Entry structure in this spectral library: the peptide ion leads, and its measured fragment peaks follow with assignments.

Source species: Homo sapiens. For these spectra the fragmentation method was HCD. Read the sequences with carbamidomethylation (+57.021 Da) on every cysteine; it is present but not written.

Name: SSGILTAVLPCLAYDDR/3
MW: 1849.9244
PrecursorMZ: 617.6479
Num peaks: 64
101.0719 11
102.0558 33
104.0536 10
110.0720 11
115.0873 12
120.0814 68
129.1028 25
130.0868 17
136.0762 56 immonium Y
143.1186 17
147.1133 24
157.1337 19
159.0923 11
171.1135 10
173.0926 13
173.1294 10
175.1196 70 y1
181.0975 10
185.1290 18
187.1446 14
197.1292 15
201.1240 27
214.0829 12 b3-H2O
215.1397 43
229.1192 15
230.0966 18
232.0935 14 b3
243.1348 31
244.0935 9
245.0776 9
258.0915 26
268.1664 15
272.1609 9 int. TAV
288.2040 19
290.1466 52 y2
317.1829 14 a4
326.1718 12
344.1830 11
345.1786 16 b4
371.1760 12 int. LPC
448.2571 41
496.2780 9
505.2252 47 y8++
543.7697 16
545.3047 15
550.2310 10 y4-H2O
564.2454 9
568.2374 29 y4
612.3369 14 b7-H2O
630.3472 11 b7
639.2754 51 y5
640.4146 9
649.2978 15
676.3463 21
752.3595 34 y6
775.4135 14
778.3404 26
891.4249 11
912.3887 35 y7
989.4882 12
991.5451 9
992.4722 34
1009.4425 100 y8
1122.5176 11 y9
Match confidence: 0.99

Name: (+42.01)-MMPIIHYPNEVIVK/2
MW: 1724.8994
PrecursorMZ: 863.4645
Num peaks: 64
110.0726 11 immonium H
116.0467 4
120.0818 10
129.1035 28 y1-H2O
130.0870 8 y1-NH3
136.0764 7 immonium Y
147.1137 47 y1
147.1219 3
183.1504 26 int. PI-CO
184.0810 5
185.1661 5
193.3086 5
199.1812 8
208.4250 5
211.1456 32 int. PI
226.1199 8
246.1833 49 y2
251.1523 7 int. IH
273.1380 9 int. HY-CO
280.4220 6
301.1326 6 int. HY
305.1006 25 b2
324.2290 25 int. PII
328.2235 7
342.1888 7 int. MPI
359.1027 7
359.2680 14 y3
361.2095 7
402.1544 42 b3
414.2131 7 int. IHY
440.2178 12 int. PNEV
454.9776 10
482.7507 7
515.2355 48 b4
549.8038 35 y9++
553.3009 8 int. PNEVI
603.2849 8
606.3522 28 y10++
624.3568 14 int. PIIHY
628.3274 9 b5
634.7988 9 b10++
655.9844 7
671.3397 7
711.4147 100 y12++
765.3819 43 b6
776.9332 14 y13++
798.4776 83 y7
839.4187 9
928.4481 33 b7
961.5312 54 y8
964.5093 14
1098.6051 93 y9
1176.6497 13
1211.6848 11 y10
1212.6838 26
1268.5991 31 b10
1367.6509 30 b11
1368.6544 35 b11 isotope
1421.8186 37 y12
1423.8459 14
1480.7393 27 b12
1481.7489 27 b12 isotope
1552.9664 9
1580.8097 9
Match confidence: 0.99